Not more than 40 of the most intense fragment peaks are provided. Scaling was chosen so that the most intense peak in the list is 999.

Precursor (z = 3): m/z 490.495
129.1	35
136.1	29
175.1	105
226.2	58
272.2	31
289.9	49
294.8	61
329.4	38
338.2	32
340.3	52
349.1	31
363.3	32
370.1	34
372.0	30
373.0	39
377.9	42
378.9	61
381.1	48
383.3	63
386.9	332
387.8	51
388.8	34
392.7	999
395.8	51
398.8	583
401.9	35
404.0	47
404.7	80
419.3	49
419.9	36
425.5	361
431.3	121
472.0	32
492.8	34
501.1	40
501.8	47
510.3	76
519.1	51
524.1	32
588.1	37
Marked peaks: 175.1 -> y1, 289.9 -> y2, 392.7 -> b5 2+, 404.0 -> y3, 519.1 -> y4, 588.1 -> y5-H3PO4
Possible peptides:
#1 RS(+79.97)RS(+79.97)HS(+79.97)DNDR (secure)
Molecular formula: C45H79N22O28P3 | Calculated monoisotopic mass: 1468.4647 Da | Intensity explained: 32% | Cleavages seen: 5 of 9 | Source protein: Serine/arginine-rich splicing factor 10 (Srsf10, Q9R0U0) | Protein positions: 155-164 | Protein's organism: Mus musculus

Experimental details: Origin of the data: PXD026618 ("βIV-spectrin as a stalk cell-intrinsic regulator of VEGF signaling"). Organism of origin: Mus musculus. Sample conditions: material: endothelial cells; extract: phosphopeptide enrichment, TiO2. Mass spectrometer: Orbitrap Fusion Lumos. Expect fragment mass errors of up to 0.5 m/z.